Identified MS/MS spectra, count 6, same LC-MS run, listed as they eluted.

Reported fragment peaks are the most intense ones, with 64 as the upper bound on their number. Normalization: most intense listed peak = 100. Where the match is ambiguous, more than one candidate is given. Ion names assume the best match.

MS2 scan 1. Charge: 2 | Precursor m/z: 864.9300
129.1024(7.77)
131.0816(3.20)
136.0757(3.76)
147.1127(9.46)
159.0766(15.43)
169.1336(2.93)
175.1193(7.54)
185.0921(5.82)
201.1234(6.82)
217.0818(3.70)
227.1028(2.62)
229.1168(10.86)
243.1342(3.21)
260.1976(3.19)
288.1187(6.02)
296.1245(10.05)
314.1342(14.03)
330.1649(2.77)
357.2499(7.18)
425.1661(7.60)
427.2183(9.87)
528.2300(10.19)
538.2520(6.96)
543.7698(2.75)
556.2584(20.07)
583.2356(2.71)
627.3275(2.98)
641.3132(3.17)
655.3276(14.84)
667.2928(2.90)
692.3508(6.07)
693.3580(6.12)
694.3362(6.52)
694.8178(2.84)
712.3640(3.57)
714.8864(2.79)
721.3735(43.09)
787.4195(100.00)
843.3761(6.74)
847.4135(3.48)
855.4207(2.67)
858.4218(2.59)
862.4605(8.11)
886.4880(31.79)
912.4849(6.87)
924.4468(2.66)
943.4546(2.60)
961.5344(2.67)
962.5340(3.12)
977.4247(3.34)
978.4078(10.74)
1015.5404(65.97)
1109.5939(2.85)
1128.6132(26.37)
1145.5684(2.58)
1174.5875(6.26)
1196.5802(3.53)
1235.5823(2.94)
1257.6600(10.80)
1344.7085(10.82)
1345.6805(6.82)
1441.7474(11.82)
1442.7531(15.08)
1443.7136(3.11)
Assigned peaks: 129.10 = y1-H2O | 131.08 = a2 | 147.11 = y1 | 159.08 = b2 | 185.09 = PS internal | 201.12 = EV-CO internal | 217.08 = SQ[Deamidated] internal | 227.10 = EP internal | 229.12 = EV internal | 243.13 = Q[Deamidated]L internal | 260.20 = y2 | 288.12 = b3 | 296.12 = EPS-H2O internal | 314.13 = EPS internal | 330.16 = SQ[Deamidated]L internal | 427.22 = PSQ[Deamidated]L internal | 528.23 = PATEE internal | 556.26 = PSQ[Deamidated]LE internal | 583.24 = b6-H2O | 641.31 = PATEEI internal | 655.33 = PSQ[Deamidated]LEV internal | 712.36 = y13-H2O++ | 721.37 = y13++ | 787.42 = y7 | 843.38 = b8 | 886.49 = y8 | 1015.54 = y9 | 1128.61 = y10 | 1257.66 = y11 | 1344.71 = y12 | 1441.75 = y13 | 1442.75 = y13 isotope
Proposed peptides:
  SAEPSQ[Deamidated]LEVPATEEIK | 99%
Elemental formula: C74H121N17O30 | Calculated mass: 1727.8465 Da | Bond coverage: 10 of 15

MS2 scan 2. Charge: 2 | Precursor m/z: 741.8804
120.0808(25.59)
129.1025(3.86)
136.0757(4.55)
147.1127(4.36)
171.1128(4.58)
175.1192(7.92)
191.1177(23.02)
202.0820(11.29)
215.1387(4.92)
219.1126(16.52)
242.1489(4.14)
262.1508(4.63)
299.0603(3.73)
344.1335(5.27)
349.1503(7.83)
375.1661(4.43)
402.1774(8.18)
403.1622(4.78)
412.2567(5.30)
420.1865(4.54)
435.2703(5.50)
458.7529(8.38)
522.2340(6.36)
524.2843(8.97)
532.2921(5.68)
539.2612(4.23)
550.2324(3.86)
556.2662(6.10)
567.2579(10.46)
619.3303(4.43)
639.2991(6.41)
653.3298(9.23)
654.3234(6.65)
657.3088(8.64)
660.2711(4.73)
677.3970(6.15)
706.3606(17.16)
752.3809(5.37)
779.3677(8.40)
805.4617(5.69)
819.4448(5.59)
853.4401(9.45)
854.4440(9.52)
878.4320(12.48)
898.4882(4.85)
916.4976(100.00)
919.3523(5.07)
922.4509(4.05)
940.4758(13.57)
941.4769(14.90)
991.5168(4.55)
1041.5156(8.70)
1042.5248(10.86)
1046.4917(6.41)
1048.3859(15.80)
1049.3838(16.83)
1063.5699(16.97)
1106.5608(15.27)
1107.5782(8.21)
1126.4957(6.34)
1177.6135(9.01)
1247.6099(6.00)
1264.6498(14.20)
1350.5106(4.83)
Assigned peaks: 120.08 = imm. F | 129.10 = y1-H2O | 147.11 = y1 | 191.12 = a2 | 202.08 = SN internal | 215.14 = TI internal | 219.11 = b2 | 349.15 = FSN internal | 402.18 = b4-H2O | 403.16 = b4-NH3 | 420.19 = b4 | 458.75 = y8++ | 532.29 = y9++ | 539.26 = a5 | 550.23 = b5-NH3 | 567.26 = b5 | 619.33 = y5 | 657.31 = PISEET internal | 706.36 = y6 | 819.44 = y7 | 898.49 = y8-H2O | 916.50 = y8 | 1063.57 = y9 | 1177.61 = y10 | 1247.61 = y11-NH3 | 1264.65 = y11
Proposed peptides:
  AFSNFPISEETIK | 99%
Elemental formula: C68H103N15O22 | Calculated mass: 1481.7402 Da | Bond coverage: 8 of 12

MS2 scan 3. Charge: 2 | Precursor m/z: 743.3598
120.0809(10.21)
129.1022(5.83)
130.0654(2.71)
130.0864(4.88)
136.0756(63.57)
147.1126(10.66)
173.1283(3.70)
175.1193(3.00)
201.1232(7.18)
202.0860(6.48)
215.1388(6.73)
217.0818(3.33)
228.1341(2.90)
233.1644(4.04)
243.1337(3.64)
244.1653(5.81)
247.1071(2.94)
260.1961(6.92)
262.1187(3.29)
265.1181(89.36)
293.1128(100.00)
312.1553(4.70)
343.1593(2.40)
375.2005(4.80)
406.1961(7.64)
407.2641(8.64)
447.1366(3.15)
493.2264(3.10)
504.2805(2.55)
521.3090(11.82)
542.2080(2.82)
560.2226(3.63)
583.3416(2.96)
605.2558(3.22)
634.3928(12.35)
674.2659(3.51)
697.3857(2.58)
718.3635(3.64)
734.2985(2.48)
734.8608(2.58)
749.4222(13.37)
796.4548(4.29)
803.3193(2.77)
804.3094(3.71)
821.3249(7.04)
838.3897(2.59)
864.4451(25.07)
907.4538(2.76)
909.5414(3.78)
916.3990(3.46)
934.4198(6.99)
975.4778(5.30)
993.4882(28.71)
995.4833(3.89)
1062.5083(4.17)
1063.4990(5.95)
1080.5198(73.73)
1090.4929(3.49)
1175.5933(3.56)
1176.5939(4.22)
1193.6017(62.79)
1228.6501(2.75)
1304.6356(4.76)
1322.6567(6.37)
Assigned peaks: 120.08 = imm. F | 129.10 = y1-H2O | 130.09 = y1-NH3 | 136.08 = imm. Y | 147.11 = y1 | 173.13 = LS-CO internal | 201.12 = LS internal | 215.14 = EL-CO internal | 217.08 = SE internal | 228.13 = LN internal | 243.13 = EL internal | 260.20 = y2 | 262.12 = NF internal | 265.12 = a2 | 293.11 = b2 | 343.16 = DLN internal | 375.20 = LNF internal | 406.20 = b3 | 407.26 = y3 | 447.14 = SEN[Deamidated]D internal | 493.23 = b4 | 504.28 = y4-NH3 | 521.31 = y4 | 634.39 = y5 | 749.42 = y6 | 864.45 = y7 | 975.48 = y8-H2O | 993.49 = y8 | 1062.51 = y9-H2O | 1063.50 = y9-NH3 | 1080.52 = y9 | 1175.59 = y10-H2O | 1176.59 = y10-H2O isotope | 1193.60 = y10 | 1304.64 = y11-H2O | 1322.66 = y11
Proposed peptides:
  YELSEN[Deamidated]DLNFIK | 99%
Elemental formula: C67H100N14O24 | Calculated mass: 1484.7035 Da | Bond coverage: 11 of 11

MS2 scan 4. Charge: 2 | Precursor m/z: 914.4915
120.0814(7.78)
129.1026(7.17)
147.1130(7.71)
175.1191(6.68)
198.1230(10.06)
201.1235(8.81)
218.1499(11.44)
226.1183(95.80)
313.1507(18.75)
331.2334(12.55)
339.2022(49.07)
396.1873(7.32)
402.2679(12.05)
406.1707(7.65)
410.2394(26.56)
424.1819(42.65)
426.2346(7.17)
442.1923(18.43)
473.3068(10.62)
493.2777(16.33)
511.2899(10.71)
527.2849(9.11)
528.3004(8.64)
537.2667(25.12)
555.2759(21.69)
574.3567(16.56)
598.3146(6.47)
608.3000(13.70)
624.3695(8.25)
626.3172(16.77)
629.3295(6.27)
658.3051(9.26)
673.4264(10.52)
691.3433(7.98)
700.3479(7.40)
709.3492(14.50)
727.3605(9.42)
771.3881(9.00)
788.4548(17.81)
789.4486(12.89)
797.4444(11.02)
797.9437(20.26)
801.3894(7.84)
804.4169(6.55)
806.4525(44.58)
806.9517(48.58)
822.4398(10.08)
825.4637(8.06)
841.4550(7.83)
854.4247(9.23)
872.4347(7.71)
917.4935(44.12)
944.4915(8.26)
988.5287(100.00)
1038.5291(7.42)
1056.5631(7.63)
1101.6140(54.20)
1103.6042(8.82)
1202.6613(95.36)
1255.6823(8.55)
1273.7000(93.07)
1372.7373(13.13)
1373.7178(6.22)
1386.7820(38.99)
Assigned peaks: 129.10 = y1-H2O | 147.11 = y1 | 198.12 = PQ-CO internal | 201.12 = y2-NH3 | 218.15 = y2 | 226.12 = PQ internal | 313.15 = SPQ internal | 331.23 = y3 | 339.20 = PQL internal | 402.27 = y4 | 410.24 = PQLA internal | 424.18 = b4-H2O | 426.23 = SPQL internal | 442.19 = b4 | 473.31 = y5 | 511.29 = PQLAT internal | 527.28 = a5 | 537.27 = b5-H2O | 555.28 = b5 | 574.36 = y6 | 598.31 = a6 | 608.30 = b6-H2O | 624.37 = PQLATL internal | 626.32 = b6 | 673.43 = y7 | 709.35 = b7-H2O | 727.36 = b7 | 788.45 = y8 | 797.44 = y16-H2O++ | 797.94 = y16-NH3++ | 806.45 = y16++ | 806.95 = y16++ isotope | 822.44 = b8-H2O | 841.46 = y17-NH3++ | 917.49 = y9 | 988.53 = y10 | 1101.61 = y11 | 1202.66 = y12 | 1255.68 = y13-H2O | 1273.70 = y13 | 1386.78 = y14
Proposed peptides:
  ESPQLATLAEDVTAALAK | 99%
Elemental formula: C79H134N20O29 | Calculated mass: 1826.9626 Da | Bond coverage: 15 of 17

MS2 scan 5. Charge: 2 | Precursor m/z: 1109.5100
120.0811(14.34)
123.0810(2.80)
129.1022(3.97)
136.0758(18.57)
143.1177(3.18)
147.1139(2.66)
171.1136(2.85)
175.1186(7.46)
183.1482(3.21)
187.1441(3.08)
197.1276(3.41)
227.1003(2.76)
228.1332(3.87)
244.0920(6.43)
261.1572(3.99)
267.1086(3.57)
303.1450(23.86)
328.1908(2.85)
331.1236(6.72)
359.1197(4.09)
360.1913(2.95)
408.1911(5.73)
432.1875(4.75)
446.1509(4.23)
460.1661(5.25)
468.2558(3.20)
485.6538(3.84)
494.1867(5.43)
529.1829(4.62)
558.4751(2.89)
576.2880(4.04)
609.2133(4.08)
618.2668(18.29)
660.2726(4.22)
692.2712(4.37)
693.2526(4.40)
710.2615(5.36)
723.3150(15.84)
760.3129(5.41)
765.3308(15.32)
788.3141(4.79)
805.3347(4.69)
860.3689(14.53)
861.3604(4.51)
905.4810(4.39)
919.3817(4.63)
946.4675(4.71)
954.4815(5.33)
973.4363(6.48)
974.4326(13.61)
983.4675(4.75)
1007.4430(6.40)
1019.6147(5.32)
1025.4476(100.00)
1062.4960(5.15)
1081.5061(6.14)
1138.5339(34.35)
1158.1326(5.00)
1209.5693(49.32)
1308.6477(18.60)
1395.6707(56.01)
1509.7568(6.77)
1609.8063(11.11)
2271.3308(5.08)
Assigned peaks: 120.08 = imm. F | 136.08 = imm. Y | 143.12 = VA-CO internal | 171.11 = VA internal | 244.09 = NE internal | 267.11 = EH internal | 303.15 = y2 | 331.12 = SNE internal | 359.12 = NED internal | 408.19 = PYF internal | 432.19 = y3 | 446.15 = SNED internal | 460.17 = NEDT internal | 494.19 = b4 | 609.21 = b5 | 618.27 = y4 | 710.26 = b6 | 723.32 = PYFWE internal | 765.33 = y5 | 805.33 = b7-H2O | 860.37 = PYFWEH internal | 1007.44 = y7-H2O | 1025.45 = y7 | 1138.53 = y8 | 1209.57 = y9 | 1308.65 = y10 | 1395.67 = y11 | 1609.81 = y13
Proposed peptides:
  YSNEDTLSVALPYFWEHF | 99%
Elemental formula: C106H140N22O31 | Calculated mass: 2217.0055 Da | Bond coverage: 12 of 17

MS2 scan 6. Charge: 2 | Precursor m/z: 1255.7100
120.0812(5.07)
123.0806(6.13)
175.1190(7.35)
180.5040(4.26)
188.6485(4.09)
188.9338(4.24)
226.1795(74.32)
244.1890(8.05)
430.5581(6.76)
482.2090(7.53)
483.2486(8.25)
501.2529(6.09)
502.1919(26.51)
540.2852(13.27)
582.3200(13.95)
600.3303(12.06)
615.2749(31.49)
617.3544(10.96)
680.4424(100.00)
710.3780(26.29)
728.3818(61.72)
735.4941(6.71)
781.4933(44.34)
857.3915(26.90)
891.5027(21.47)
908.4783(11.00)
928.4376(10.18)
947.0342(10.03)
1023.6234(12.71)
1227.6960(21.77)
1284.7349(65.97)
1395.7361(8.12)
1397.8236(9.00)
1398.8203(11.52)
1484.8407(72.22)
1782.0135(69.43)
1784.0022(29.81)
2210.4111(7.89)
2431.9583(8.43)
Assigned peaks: 120.08 = imm. F | 175.12 = y1 | 680.44 = y6 | 781.49 = y7 | 891.50 = y17++ | 947.03 = y18-NH3++ | 1023.62 = y9 | 1227.70 = y11 | 1284.73 = y12 | 1397.82 = y13 | 1398.82 = y13 isotope | 1484.84 = y14 | 1782.01 = y17
Proposed peptides:
  [Acetyl]-LKMSVQPTVSLGGFEITPPVVLR | 90%
Elemental formula: C115H192N28O32S | Calculated mass: 2509.3978 Da | Bond coverage: 9 of 22

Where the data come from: Species sampled: Homo sapiens. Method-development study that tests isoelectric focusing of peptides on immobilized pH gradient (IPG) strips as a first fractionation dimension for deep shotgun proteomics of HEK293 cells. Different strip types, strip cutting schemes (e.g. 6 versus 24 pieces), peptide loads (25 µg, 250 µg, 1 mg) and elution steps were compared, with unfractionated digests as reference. Recorded for this sample: run type: fraction series; strain: HEK293; material: cells; fraction: 05. Fragmented using HCD.